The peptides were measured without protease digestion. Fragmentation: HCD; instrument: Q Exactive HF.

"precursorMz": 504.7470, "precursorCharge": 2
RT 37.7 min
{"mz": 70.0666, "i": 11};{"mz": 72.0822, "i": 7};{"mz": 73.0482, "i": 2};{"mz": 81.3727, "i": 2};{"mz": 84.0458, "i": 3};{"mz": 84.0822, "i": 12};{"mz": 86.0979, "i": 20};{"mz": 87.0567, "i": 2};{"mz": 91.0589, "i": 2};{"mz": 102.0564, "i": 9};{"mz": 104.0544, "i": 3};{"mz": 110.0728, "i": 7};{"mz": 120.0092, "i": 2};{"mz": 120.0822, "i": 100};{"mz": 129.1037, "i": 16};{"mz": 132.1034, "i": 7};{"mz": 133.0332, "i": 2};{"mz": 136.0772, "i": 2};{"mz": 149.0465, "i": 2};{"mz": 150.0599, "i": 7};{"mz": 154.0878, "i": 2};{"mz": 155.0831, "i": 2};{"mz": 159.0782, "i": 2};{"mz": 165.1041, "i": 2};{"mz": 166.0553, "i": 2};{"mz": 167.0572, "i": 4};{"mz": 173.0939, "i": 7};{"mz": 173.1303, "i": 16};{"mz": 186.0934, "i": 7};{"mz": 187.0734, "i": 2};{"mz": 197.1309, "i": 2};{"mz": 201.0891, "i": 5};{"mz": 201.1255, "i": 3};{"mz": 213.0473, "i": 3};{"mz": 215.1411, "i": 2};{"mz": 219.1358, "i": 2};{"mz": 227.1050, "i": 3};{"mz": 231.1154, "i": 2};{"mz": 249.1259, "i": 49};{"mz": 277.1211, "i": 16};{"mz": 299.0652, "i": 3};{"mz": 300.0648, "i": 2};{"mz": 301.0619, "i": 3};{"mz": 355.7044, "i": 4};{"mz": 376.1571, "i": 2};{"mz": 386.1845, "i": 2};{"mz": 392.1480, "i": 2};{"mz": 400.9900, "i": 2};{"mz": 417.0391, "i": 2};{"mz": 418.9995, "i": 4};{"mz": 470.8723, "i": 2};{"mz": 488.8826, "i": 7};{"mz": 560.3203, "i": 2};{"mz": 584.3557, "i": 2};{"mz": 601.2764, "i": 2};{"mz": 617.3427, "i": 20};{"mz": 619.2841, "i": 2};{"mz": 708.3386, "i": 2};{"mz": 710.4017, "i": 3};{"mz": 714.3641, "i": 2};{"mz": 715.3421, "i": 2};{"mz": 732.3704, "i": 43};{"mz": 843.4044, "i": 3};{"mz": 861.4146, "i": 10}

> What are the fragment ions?
y1 +L = 132.1034 | y2 +S = 219.1358 | y5 +GRQ = 560.3203 | y6 +G = 617.3427 | y7 +D = 732.3704 | y8 +E = 861.4146 | b2 +FE = 277.1211 | b3 +D = 392.1480 | y2-H2O = 201.1255 | y7-H2O = 714.3641 | y7-NH3 = 715.3421 | y8-H2O = 843.4044 | a2 = 249.1259 | int(DGGR) = 386.1845 | imm(E-H2O) = 84.0458 | imm(L/I) = 86.0979 | imm(E) = 102.0564 | imm(F) = 120.0822

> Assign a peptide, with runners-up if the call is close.
FEDGGRQSL
Chance of being right: 99%

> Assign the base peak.
The ion observed at m/z 120.0822 is imm(F). It represents the immonium ion of phenylalanine.

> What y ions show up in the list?
y1, y2, y5, y6, y7 and y8.